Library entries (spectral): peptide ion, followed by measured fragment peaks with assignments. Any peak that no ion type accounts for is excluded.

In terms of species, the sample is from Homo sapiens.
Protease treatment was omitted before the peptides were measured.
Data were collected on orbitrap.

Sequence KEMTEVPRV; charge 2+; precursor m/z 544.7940
1088.576; 1.000 p
831.439; 0.390 y7
960.483; 0.354 y8
84.082; 0.315 imm(K-NH3)
700.401; 0.126 y6
371.238; 0.086 y3
240.135; 0.077 b2-H2O
599.353; 0.062 y5
470.311; 0.059 y4
536.281; 0.042 p-NH3 2+
258.147; 0.032 b2
101.108; 0.030 a1
354.215; 0.029 y3-NH3
84.045; 0.023 imm(E-H2O)
389.185; 0.015 b3
490.242; 0.013 b4
ID confidence: 99%

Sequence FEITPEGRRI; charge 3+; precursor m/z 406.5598
941.555; 1.000 y8
120.081; 0.981 imm(F)
1070.597; 0.611 y9
828.470; 0.597 y7
249.124; 0.304 a2
727.421; 0.297 y6
710.397; 0.244 y6-NH3
1052.586; 0.164 y9-H2O
86.097; 0.138 imm(L/I)
277.118; 0.121 b2
923.545; 0.075 y8-H2O
215.139; 0.074 int IT
251.167; 0.071 y4 2+
187.144; 0.046 int IT-CO
484.300; 0.027 y4-NH3
613.341; 0.026 y5-NH3
811.443; 0.023 y7-NH3
596.326; 0.017 int PEGRR
197.129; 0.014 int IT-H2O
243.135; 0.012 int EI
ID confidence: 99%